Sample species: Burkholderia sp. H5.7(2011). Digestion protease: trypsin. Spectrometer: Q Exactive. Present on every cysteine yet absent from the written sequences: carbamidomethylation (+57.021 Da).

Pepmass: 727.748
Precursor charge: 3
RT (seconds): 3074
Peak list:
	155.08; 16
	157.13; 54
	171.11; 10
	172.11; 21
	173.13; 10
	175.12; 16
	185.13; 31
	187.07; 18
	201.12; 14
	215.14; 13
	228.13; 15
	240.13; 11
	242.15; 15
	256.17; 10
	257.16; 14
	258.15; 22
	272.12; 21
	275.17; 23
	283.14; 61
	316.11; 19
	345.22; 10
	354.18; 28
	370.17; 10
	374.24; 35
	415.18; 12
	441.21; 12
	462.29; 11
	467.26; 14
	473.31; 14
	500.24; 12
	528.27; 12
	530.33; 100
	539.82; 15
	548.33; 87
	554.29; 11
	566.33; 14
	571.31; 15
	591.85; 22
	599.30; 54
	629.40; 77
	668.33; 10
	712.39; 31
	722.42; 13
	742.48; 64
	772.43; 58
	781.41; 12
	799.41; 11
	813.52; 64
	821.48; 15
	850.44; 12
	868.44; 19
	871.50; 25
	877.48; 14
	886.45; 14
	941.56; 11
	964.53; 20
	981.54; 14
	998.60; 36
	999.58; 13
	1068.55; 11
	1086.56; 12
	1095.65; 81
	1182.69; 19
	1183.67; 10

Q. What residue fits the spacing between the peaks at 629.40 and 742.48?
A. The residue mass of leucine or isoleucine (L/I) is 113.08, which matches the gap of 113.08.

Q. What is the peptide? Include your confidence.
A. ALGEEVISSLSPGQALVGVVQK (confidence 99%)

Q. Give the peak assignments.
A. y5 = 530.33, y11^2 = 548.33, y11 = 1095.65, y6 = 629.40, y7 = 742.48, y8 = 813.52, internal PGQ = 283.14, b6 = 599.30, a2 = 157.13, y10 = 998.60, y3 = 374.24, b2 = 185.13, b7 = 712.39, internal PGQA = 354.18, y2 = 275.17, y12^2 = 591.85, y2-NH3 = 258.15, y12 = 1182.69, internal GEE = 316.11, b9-H2O = 868.44, internal GE = 187.07, internal PG = 155.08, a6 = 571.31, internal VQ = 228.13, y11-NH3^2 = 539.82, b3 = 242.15, b9 = 886.45, internal PGQALV = 566.33, y2-H2O = 257.16, internal IS = 201.12, y4 = 473.31, internal PGQAL = 467.26, b11 = 1086.56, b8-H2O = 781.41, internal GEEV = 415.18, b5 = 500.24, internal VGV = 256.17, internal LG = 171.11, internal SPGQ = 370.17, internal IS-CO = 173.13

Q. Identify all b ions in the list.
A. b2, b3, b5, b6, b7, b9 and b11.

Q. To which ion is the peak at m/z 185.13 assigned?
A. The ion b2 accounts for m/z 185.13: the first 2 residues (AL), charge 1+.

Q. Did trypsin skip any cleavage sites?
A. Zero missed sites.